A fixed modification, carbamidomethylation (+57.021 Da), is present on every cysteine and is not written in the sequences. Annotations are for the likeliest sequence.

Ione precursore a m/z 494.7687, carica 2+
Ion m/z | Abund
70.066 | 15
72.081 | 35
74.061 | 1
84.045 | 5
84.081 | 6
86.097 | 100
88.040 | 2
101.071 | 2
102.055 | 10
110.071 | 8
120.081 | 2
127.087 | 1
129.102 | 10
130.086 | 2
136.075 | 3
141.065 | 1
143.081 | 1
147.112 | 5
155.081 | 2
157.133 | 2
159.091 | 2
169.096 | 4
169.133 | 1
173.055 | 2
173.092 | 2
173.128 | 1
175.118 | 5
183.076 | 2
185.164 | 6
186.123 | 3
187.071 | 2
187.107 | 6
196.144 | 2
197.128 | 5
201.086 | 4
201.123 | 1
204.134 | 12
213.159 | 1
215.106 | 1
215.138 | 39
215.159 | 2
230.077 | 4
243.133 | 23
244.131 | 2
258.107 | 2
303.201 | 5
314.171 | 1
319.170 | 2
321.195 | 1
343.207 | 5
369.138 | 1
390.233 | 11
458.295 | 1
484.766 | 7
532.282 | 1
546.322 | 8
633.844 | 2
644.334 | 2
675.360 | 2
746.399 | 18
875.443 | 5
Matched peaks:
ion	m/z
imm. V	72.08
imm. E-18	84.05
imm. K-17	84.08
imm. L/I	86.10
imm. E	102.06
y_1-18	129.10
y_1-17	130.09
y_1	147.11
internal-EA-28	173.09
internal-EA-18	183.08
y_2-18	186.12
internal-EG	187.07
y_2-17	187.11
internal-EA	201.09
y_2	204.13
a_2	215.14
b_2	243.13
internal-AEG	258.11
y_3	303.20
b_3	314.17
y_4	390.23
y_6	546.32
y_7	675.36
y_8	746.40
y_9	875.44
Assignment: LEAEGVSVGK
Est. probability: 0.99
Also possible: none found
Mods: none; Monoisotopic mass: 987.5237 Da; Precursor mass error: -0.8 ppm; Explained intensity: 76%; Bond coverage: 8 of 9; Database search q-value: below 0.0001; Source protein: Uncharacterized protein (PANT1444_LOCUS5372, A0A7S0HBY1); Residues: 119-128; Species: Phaeocystis antarctica; Neutral mass: 987.523 Da

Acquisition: Source organism: Phaeocystis antarctica. Tryptic digests of culture proteins; trap and C18 reverse-phase nano-LC (140 min gradient) on a Q Exactive Orbitrap, data-dependent top-10 MS2, label-free. Digested with trypsin. Instrument: Q Exactive.